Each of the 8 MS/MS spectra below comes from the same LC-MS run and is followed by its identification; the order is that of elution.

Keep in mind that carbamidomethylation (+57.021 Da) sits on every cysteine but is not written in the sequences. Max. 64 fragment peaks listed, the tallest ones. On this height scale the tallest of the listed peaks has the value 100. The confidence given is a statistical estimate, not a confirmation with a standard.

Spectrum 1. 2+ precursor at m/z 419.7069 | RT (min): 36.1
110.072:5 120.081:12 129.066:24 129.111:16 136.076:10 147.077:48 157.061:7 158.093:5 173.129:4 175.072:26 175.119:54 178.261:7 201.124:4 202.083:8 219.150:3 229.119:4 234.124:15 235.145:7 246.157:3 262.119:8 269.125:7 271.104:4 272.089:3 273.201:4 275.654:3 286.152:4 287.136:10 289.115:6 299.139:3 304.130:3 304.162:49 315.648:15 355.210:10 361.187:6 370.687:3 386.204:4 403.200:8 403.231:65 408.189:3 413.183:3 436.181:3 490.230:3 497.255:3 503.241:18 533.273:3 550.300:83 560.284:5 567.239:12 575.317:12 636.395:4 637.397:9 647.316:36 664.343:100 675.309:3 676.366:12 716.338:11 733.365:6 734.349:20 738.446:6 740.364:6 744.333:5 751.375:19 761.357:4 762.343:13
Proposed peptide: SSNFVER (99%)
Precursor error: +1.4 ppm
Fragment ions: {"Imm-F": 120.08, "a2": 147.08, "b2-H2O": 157.06, "y1-NH3": 158.09, "b2": 175.07, "y1": 175.12, "internal VE-CO": 201.12, "internal SN": 202.08, "internal VE": 229.12, "internal NF-CO": 234.12, "internal NF": 262.12, "b3-H2O": 271.10, "b3-NH3": 272.09, "y4^2": 275.65, "y2-H2O": 286.15, "y2-NH3": 287.14, "b3": 289.12, "y2": 304.16, "internal NFV": 361.19, "y3-NH3": 386.20, "y3": 403.23, "a4": 408.19, "b4": 436.18, "internal NFVE": 490.23, "y4-NH3": 533.27, "y4": 550.30, "y5-NH3": 647.32, "y5": 664.34, "y6-H2O": 733.37, "y6-NH3": 734.35, "y6": 751.38}

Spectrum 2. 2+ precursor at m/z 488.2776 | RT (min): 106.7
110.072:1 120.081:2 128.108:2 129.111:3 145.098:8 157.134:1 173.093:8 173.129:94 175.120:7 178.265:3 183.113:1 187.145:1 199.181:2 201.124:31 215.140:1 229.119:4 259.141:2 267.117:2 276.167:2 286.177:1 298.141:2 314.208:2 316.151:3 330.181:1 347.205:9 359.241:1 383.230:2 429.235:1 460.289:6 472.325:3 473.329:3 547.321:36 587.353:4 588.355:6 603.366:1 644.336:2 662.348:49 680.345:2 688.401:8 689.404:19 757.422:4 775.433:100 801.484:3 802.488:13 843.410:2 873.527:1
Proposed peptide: SILDSIATR (99%)
Precursor error: +1.0 ppm
Fragment ions: {"a2": 173.13, "y1": 175.12, "b2-H2O": 183.11, "b2": 201.12, "internal LD": 229.12, "y2-NH3": 259.14, "y2": 276.17, "internal LDS-H2O": 298.14, "b3": 314.21, "internal LDS": 316.15, "y3-NH3": 330.18, "y3": 347.21, "b4": 429.24, "y4": 460.29, "y5": 547.32, "y6-H2O": 644.34, "y6": 662.35, "y7-H2O": 757.42, "y7": 775.43}
Probable co-eluting peptide: TAITDIIAR [z=2] - b2 173.09, b3 286.18, y3 359.24, y4 472.33, y5 587.35, y6 688.40, y7 801.48

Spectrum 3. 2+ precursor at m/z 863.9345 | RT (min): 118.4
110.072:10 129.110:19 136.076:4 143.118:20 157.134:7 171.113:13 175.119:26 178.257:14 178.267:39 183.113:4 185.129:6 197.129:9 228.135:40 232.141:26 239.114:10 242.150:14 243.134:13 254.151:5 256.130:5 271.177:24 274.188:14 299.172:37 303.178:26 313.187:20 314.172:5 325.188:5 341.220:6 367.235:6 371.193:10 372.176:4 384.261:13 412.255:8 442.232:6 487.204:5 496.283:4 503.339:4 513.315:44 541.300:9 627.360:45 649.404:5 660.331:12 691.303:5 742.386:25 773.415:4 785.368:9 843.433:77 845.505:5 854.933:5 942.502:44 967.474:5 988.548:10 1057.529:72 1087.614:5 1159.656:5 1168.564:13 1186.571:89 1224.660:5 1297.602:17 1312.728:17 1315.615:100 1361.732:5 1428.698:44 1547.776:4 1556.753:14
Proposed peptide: AVGALEEDVTDNPIAGR (99%)
Precursor error: +0.6 ppm
Fragment ions: {"a2": 143.12, "internal AL-CO": 157.13, "b2": 171.11, "y1": 175.12, "internal AL": 185.13, "b3": 228.14, "y2": 232.14, "internal GAL": 242.15, "internal LE": 243.13, "a4": 271.18, "b4": 299.17, "y3": 303.18, "internal ALE": 314.17, "internal NPI": 325.19, "internal VGAL": 341.22, "internal GALE": 371.19, "internal LEE": 372.18, "a5": 384.26, "b5": 412.26, "internal LEED": 487.20, "y5": 513.32, "b6": 541.30, "y6": 627.36, "y7": 742.39, "b8": 785.37, "y8": 843.43, "prec-H2O^2": 854.93, "y9": 942.50, "b10-H2O": 967.47, "y10": 1057.53, "y11-H2O": 1168.56, "y11": 1186.57, "y12-H2O": 1297.60, "y12": 1315.62, "y13": 1428.70, "y15": 1556.75}

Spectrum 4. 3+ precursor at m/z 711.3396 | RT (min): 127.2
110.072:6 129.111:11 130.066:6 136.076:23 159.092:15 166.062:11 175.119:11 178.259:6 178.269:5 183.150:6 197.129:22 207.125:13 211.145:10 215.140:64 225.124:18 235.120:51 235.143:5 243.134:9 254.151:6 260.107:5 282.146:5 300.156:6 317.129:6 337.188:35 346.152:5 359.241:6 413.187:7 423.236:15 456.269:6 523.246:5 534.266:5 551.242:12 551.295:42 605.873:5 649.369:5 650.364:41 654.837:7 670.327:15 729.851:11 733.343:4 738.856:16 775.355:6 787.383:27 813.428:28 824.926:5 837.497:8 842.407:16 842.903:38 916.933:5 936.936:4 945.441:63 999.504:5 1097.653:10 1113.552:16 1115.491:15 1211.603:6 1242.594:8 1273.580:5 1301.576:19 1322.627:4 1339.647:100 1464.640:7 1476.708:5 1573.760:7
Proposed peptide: ELGMQPHPEGGWYVQTFR (99%)
Precursor error: +1.1 ppm
Fragment ions: {"Imm-H": 110.07, "Imm-Y": 136.08, "Imm-W": 159.09, "y1": 175.12, "internal PH-CO": 207.13, "a2": 215.14, "b2-H2O": 225.12, "internal PH": 235.12, "b2": 243.13, "internal MQ": 260.11, "b3-H2O": 282.15, "b3": 300.16, "internal GMQ": 317.13, "b4-H2O": 413.19, "y3": 423.24, "y4-NH3": 534.27, "y4": 551.30, "y5": 650.36, "y11^2": 670.33, "y12-H2O^2": 729.85, "y12^2": 738.86, "b7-H2O": 775.36, "y13^2": 787.38, "y6": 813.43, "y14-H2O^2": 842.41, "y14-NH3^2": 842.90, "y15^2": 916.93, "y16-NH3^2": 936.94, "y16^2": 945.44, "y7": 999.50, "y9": 1113.55, "b11-H2O": 1115.49, "y10": 1242.59, "b12-H2O": 1301.58, "y11-NH3": 1322.63, "y11": 1339.65, "b13-H2O": 1464.64, "y12": 1476.71, "y13": 1573.76}

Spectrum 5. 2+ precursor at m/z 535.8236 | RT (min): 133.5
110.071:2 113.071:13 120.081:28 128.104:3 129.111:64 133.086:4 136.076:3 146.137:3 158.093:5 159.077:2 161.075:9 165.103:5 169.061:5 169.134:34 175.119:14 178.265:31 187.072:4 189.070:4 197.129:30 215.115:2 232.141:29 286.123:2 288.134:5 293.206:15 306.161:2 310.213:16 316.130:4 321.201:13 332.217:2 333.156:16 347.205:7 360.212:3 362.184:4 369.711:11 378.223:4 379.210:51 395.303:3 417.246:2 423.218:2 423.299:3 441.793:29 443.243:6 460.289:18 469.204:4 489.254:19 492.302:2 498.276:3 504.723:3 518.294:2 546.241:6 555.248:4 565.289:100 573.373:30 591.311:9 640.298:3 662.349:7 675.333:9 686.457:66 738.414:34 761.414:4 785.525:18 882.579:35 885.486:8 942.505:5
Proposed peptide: GMPVLILTAR (99%)
Precursor error: +0.8 ppm
Fragment ions: {"y1-NH3": 158.09, "a2": 161.08, "y1": 175.12, "b2": 189.07, "b3": 286.12, "internal PVL": 310.21, "y3": 347.21, "internal PVLI": 423.30, "y8^2": 441.79, "y4": 460.29, "b5": 498.28, "y5": 573.37, "y6": 686.46, "y7": 785.53, "y8": 882.58}

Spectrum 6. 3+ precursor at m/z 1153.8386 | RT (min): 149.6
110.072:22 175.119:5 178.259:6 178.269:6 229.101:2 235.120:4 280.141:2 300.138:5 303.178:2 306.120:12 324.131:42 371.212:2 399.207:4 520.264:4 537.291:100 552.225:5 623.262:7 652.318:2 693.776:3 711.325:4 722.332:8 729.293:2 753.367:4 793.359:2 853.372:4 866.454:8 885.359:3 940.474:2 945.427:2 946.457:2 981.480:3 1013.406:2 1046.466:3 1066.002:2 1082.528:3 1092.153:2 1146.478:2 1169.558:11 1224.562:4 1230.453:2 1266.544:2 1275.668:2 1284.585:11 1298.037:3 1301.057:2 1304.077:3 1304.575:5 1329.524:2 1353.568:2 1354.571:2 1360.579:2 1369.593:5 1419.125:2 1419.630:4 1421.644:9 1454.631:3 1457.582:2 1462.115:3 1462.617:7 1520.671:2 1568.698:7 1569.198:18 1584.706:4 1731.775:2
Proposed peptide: DAHPMAVMCGCVGALSAFYHDSTDITDPHQR (99%)
Precursor error: +1.1 ppm
Fragment ions: {"Imm-H": 110.07, "y1": 175.12, "internal PM": 229.10, "internal HP": 235.12, "internal PMA": 300.14, "y2": 303.18, "b3-H2O": 306.12, "b3": 324.13, "internal PMAV": 399.21, "y4-NH3": 520.26, "y4": 537.29, "b5": 552.23, "b6": 623.26, "y5": 652.32, "b13^2": 693.78, "y12^2": 711.33, "b7": 722.33, "b14^2": 729.29, "y6": 753.37, "b8": 853.37, "y7": 866.45, "y16^2": 945.43, "y8": 981.48, "b9": 1013.41, "y19^2": 1066.00, "y9": 1082.53, "y10": 1169.56, "b11": 1230.45, "y11": 1284.59, "y23^2": 1304.08, "y23^2+i": 1304.58, "b12": 1329.52, "y24-H2O^2": 1360.58, "y24^2": 1369.59, "y25^2": 1419.13, "y25^2+i": 1419.63, "y12": 1421.64, "b14": 1457.58, "b27^2": 1462.12, "b27^2+i": 1462.62, "y28^2": 1568.70, "y28^2+i": 1569.20, "y13": 1584.71, "y14": 1731.78}

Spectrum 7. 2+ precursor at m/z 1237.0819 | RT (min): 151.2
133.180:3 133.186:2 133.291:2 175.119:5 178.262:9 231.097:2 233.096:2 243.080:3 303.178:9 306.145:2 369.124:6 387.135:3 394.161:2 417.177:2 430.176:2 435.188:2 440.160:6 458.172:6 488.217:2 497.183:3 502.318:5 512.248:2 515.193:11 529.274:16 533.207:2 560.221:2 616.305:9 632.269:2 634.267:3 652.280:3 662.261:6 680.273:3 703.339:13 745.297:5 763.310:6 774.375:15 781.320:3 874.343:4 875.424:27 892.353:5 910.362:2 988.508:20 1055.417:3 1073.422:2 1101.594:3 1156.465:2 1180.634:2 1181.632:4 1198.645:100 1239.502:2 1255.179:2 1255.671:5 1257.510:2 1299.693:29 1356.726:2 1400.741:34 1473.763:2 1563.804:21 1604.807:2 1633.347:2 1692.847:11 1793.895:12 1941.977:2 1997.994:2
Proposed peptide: EMGSAGFTEYTTPILTASSPEGAR (99%)
Precursor error: +0.6 ppm
Fragment ions: {"y1": 175.12, "internal TE": 231.10, "a2": 233.10, "b2-H2O": 243.08, "y3": 303.18, "internal GFT": 306.15, "b4-H2O": 387.14, "internal TEY": 394.16, "internal GFTE": 435.19, "b5-H2O": 458.17, "y5-NH3": 512.25, "b6-H2O": 515.19, "y5": 529.27, "b6": 533.21, "y6": 616.31, "a7": 652.28, "b7-H2O": 662.26, "b7": 680.27, "y7": 703.34, "b8-H2O": 763.31, "y8": 774.38, "b8": 781.32, "y9": 875.42, "b9-H2O": 892.35, "b9": 910.36, "y10": 988.51, "b10-H2O": 1055.42, "b10": 1073.42, "y11": 1101.59, "b11-H2O": 1156.47, "y12-H2O": 1180.63, "y12": 1198.65, "b12-H2O": 1257.51, "y13": 1299.69, "y14": 1400.74, "y15": 1563.80, "y16": 1692.85, "y17": 1793.90, "y19": 1997.99}

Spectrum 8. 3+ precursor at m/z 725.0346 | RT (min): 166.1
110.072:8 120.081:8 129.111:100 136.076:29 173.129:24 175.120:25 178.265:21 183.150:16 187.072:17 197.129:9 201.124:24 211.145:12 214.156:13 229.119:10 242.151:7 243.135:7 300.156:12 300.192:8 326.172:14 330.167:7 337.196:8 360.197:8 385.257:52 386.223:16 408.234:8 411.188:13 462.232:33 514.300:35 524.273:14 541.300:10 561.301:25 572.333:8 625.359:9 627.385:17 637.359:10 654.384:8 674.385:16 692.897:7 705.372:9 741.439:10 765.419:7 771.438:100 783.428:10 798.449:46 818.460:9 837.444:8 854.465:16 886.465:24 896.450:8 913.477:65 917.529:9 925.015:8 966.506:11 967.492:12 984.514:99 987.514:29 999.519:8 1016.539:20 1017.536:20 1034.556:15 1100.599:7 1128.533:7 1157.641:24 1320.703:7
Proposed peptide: SLVETIDADELTDPLVGTER (99%)
Precursor error: +1.0 ppm
Fragment ions: {"a2": 173.13, "y1": 175.12, "b2": 201.12, "internal IDA": 300.16, "b3": 300.19, "internal DPL": 326.17, "internal VET": 330.17, "y7^2": 386.22, "y4": 462.23, "y5": 561.30, "b6-H2O": 625.36, "y6": 674.39, "y7": 771.44, "y8": 886.47, "y9": 987.51, "y10": 1100.60}

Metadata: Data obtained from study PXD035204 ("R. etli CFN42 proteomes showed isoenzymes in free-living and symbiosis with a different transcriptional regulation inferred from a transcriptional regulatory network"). Taxon: Rhizobium etli CFN 42. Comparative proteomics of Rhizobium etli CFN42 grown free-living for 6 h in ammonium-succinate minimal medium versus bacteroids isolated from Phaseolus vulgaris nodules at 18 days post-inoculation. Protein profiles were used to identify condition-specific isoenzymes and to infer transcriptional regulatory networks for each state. The sample: strain: CFN42; material: free-living cells; setting: free-living culture; time: 6 h growth; medium: minimal medium with ammonium chloride and succinate. Proteins were proteolysed with trypsin. MS/MS on LTQ, fragmentation by HCD.